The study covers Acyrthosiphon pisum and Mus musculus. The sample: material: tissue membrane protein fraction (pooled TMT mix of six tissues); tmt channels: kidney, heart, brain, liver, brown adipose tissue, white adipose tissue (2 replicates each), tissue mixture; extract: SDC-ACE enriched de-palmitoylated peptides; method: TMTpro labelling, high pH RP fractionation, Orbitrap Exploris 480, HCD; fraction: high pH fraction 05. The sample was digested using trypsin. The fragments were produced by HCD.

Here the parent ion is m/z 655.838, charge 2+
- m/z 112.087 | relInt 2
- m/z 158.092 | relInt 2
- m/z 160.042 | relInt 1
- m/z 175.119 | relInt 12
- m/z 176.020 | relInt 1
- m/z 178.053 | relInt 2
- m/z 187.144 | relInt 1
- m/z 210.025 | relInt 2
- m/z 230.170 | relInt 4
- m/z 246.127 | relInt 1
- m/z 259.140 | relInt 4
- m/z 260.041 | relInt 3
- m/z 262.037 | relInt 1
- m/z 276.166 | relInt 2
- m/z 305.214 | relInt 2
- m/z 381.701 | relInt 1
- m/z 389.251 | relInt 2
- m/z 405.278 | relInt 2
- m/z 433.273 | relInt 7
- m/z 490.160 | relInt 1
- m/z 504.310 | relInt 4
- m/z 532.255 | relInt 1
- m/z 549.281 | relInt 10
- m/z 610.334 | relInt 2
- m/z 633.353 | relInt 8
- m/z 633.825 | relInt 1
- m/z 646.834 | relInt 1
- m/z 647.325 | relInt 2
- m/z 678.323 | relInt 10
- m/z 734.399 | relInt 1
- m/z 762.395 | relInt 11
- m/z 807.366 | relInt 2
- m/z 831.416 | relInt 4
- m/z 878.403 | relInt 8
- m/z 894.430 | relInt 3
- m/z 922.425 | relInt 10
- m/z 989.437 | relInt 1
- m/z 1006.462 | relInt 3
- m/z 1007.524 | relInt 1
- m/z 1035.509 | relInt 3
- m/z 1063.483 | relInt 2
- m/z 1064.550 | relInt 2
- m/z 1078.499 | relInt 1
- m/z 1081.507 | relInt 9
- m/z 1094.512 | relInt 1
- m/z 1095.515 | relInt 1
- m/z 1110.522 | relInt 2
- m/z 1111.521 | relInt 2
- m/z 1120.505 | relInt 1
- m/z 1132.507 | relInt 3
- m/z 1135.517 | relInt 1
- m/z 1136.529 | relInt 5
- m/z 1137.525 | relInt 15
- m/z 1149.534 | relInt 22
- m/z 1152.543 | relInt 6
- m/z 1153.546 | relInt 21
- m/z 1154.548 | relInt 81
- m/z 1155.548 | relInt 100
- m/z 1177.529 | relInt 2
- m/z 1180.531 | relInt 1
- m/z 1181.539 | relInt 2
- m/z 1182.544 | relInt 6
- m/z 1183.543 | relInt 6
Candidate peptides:
1. [TMTpro]-QAEEC[Carbamidomethyl]ITR (99%)
Mods: a TMTpro tag on the N-terminus and carbamidomethylation on C5 | Calculated monoisotopic mass: 1309.6621 Da | Share of listed intensity explained: 25% | Bond coverage: 7 of 7 | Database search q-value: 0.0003 | From protein: Glutathione S-transferase LANCL1 (Lancl1, O89112) | Location: 129-136 | Neutral mass: 1309.661 Da
Peaks accounted for: 175.12 y1, 762.40 b4, 922.43 b5, 678.32 y5, 549.28 y4, 878.40 y7, 633.35 b3, 433.27 b1, 504.31 b2, 259.14 y2-17, 1035.51 b6, 894.43 a5, 807.37 y6, 276.17 y2, 647.33 p-17^2, 158.09 y1-17, 389.25 y3, 112.09 R-17 immonium, 405.28 a1, 305.21 tag ion, 646.83 p-18^2, 532.26 y4-17, 490.16 int AEEC[Carbamidomethyl], 734.40 a4